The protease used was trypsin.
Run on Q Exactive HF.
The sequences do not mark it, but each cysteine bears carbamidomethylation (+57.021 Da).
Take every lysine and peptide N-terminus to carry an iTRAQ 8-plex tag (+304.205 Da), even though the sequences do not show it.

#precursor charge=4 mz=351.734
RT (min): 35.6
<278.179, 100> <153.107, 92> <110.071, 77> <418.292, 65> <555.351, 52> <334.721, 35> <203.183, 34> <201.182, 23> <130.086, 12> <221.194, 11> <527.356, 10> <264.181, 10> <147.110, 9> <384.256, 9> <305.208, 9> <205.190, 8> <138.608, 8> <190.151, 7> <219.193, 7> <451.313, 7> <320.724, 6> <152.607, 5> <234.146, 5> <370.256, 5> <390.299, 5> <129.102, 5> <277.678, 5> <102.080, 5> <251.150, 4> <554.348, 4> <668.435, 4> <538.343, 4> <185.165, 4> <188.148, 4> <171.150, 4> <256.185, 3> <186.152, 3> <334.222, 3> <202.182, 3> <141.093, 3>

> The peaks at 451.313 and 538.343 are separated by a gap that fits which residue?
Spacing 87.030 -> serine (S), residue mass 87.032.

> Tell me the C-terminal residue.
Lysine (K)

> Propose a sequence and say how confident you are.
LHIVVSK
Probability: 0.98

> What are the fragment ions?
mz,ion
110.071,imm H
251.150,int HI
278.179,b2(2+)
305.208,tag ion
334.721,b3(2+)
384.256,b4(2+)
390.299,a1
418.292,b1
451.313,y1
527.356,a2
538.343,y2
555.351,b2
668.435,b3